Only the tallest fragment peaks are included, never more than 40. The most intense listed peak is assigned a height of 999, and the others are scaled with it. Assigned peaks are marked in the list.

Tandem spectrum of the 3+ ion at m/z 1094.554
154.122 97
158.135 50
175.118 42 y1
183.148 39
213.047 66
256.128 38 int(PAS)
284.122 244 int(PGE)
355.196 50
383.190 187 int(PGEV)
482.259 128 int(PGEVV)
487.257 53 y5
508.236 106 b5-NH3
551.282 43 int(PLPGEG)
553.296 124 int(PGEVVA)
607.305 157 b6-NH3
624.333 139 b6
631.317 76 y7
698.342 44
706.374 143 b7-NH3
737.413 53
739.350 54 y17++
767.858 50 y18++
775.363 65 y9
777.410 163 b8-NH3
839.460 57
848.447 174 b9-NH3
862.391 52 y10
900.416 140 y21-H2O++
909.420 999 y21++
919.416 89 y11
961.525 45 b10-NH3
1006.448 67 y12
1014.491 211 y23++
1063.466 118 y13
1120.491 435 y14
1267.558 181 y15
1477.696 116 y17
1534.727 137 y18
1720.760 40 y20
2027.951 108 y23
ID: QIPGEVVAALFEPLPGEGPLFGGSGSGSGSGPASR
How sure: highly likely
Modified residues: none
Monoisotopic mass: 3280.6364 Da
Share of listed intensity explained: 91%
Protein: 3-hydroxyisobutyryl-CoA hydrolase (CHLRE_06g278215v5, A8J8Y6)
Residues: 386-420
Organism: Chlamydomonas reinhardtii
Observed mass: 3280.640 Da
Order not fixed by the main ion series: Q1-V6, V7-E12, P13-L14, G16-E17, P19-L20, G27-S28, G29-S30, G31-S34

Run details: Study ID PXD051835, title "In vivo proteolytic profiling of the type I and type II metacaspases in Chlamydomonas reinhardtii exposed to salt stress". The sample originates from Chlamydomonas reinhardtii. Digestion protease: trypsin. Acquired on Q Exactive HF.